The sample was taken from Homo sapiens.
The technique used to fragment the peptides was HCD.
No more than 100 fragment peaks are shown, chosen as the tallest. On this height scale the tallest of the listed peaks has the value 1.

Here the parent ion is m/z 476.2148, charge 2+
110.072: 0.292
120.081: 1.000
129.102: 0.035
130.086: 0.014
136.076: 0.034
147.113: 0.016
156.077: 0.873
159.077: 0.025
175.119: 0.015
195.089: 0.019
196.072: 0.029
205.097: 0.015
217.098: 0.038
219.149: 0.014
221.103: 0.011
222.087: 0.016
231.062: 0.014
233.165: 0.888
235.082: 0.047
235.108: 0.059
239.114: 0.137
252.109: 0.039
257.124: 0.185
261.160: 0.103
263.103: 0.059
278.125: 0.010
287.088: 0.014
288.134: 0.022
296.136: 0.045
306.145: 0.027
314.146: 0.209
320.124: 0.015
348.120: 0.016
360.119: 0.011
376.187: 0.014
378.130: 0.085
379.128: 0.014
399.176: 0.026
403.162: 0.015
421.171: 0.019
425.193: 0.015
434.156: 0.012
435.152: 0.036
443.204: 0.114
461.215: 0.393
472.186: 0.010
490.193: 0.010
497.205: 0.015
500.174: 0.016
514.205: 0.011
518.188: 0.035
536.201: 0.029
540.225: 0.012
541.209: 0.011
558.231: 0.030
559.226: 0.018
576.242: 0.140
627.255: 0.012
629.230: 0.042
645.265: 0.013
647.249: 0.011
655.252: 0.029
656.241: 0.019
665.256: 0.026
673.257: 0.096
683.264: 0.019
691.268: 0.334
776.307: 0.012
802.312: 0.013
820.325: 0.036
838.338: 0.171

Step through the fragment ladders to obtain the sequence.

Neutral precursor mass: 950.415 Da, from m/z 476.2148 at charge 2+.

y ladder, starting at 19.018 for water plus a proton, read from the C-terminus:
y1 156.077: +137.059 = H
y2 257.124: +101.047 = T
y3 314.146: +57.022 = G
y4 461.215: +147.069 = F
y5 576.242: +115.027 = D
y6 691.268: +115.026 = D
y7 838.338: +147.070 = F
From the last y ion up to MH+: 113.08 = L/I

b-ion ladder, read starting at the N-terminus, from a single proton (1.007):
b2 261.160: +260.153 = a gap (could be F + L/I, in either order)
b3 376.187: +115.027 = D

Spectrum assigned to IFDDFGTH (calc. 950.413 Da). These steps cannot tell L from I.

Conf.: firm, 99%
Peak assignments: {"Imm-H": 110.072, "Imm-F": 120.081, "y1": 156.077, "internal-GT": 159.077, "internal-FG": 205.097, "internal-DD": 231.062, "a2": 233.165, "internal-FD-CO": 235.108, "y2-H2O": 239.114, "y2": 257.124, "b2": 261.160, "internal-FD": 263.103, "internal-FGT-H2O": 288.134, "y3-H2O": 296.136, "internal-FGT": 306.145, "y3": 314.146, "internal-DFG": 320.124, "b3": 376.187, "internal-FDD": 378.130, "internal-DFGT": 421.171, "internal-DDFG": 435.152, "y4-H2O": 443.204, "y4": 461.215, "y5-H2O": 558.231, "y5": 576.242, "y6-H2O": 673.257, "y6": 691.268, "y7-H2O": 820.325, "y7": 838.338}